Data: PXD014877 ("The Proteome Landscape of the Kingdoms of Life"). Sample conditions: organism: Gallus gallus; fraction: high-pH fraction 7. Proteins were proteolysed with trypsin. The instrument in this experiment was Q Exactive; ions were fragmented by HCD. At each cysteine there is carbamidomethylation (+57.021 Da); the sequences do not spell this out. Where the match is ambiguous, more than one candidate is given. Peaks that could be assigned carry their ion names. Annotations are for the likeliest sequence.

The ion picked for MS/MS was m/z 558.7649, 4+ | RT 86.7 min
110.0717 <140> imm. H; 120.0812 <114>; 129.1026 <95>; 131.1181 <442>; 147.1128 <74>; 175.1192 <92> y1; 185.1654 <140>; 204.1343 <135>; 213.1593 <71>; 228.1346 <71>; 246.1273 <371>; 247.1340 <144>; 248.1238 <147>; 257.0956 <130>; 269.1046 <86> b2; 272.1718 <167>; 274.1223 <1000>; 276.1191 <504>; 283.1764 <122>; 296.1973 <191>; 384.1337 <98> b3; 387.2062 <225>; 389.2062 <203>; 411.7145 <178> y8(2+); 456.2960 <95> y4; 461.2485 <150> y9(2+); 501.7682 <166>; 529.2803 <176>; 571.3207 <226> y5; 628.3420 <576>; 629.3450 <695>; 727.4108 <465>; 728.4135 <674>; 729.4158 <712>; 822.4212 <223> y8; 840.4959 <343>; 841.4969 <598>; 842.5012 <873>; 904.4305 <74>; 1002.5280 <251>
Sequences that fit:
1) MHDLNTDQENLVGGHDAPIR	90%
Chemical formula: C92H146N30O33S | Error: -3.8 ppm | Explained intensity: 11% | Bond coverage: 7 of 19 | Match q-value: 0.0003 | Observed mass: 2231.030 Da
Likely interfering peptide: ICIVGPNGVGK, 2+, precursor 557.31. Ions: 147.11 y1, 204.13 y2, 274.12 b2, 387.21 b3, 628.34 y7, 727.41 y8, 840.50 y9